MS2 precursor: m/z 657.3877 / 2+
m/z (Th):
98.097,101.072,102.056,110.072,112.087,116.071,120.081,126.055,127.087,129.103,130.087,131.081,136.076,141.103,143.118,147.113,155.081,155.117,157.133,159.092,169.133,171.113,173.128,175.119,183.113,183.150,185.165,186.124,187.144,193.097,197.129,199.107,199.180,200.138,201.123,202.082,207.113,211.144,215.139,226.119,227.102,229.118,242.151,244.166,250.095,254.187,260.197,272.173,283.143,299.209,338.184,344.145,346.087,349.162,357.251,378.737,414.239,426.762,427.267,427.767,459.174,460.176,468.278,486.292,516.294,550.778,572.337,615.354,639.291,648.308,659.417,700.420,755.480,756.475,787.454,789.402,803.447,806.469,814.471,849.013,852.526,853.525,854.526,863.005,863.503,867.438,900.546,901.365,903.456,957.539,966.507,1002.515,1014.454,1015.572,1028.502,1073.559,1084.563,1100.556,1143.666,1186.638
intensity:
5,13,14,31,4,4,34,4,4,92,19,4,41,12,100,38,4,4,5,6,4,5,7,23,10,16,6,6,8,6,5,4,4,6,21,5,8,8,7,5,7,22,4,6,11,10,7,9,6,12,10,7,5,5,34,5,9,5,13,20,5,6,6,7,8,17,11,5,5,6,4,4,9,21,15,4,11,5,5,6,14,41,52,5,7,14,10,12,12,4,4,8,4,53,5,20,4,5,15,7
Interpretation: (cam)-IKDLSTIEPLK (prob. 75%); or (cam)-LKDISTLEPLK (prob. 10%)
The sequence fits with Ile and with Leu.
Measured neutral mass: 1312.761 Da
Peak identities, taking the likeliest candidate:
- 102.056: immonium E
- 129.103: y1-H2O
- 130.087: y1-NH3
- 143.118: a1
- 147.113: y1
- 171.113: b1
- 260.197: y2
- 299.209: b2
- 357.251: y3
- 414.239: b3
- 468.278: y4-H2O
- 486.292: y4
- 572.337: y10^2+
- 700.420: y6
- 787.454: y7
- 900.546: y8
- 957.539: b8
- 1015.572: y9
- 1143.666: y10

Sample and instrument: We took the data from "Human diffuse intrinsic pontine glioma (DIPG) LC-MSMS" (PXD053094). organism=Homo sapiens. Experimental condition: material: anti-Flag immunoprecipitate from whole-cell lysate; extract: Flag affinity pull-down, SDS-PAGE gel bands. The protease used was trypsin. The instrument in this experiment was Q Exactive HF; ions were fragmented by HCD.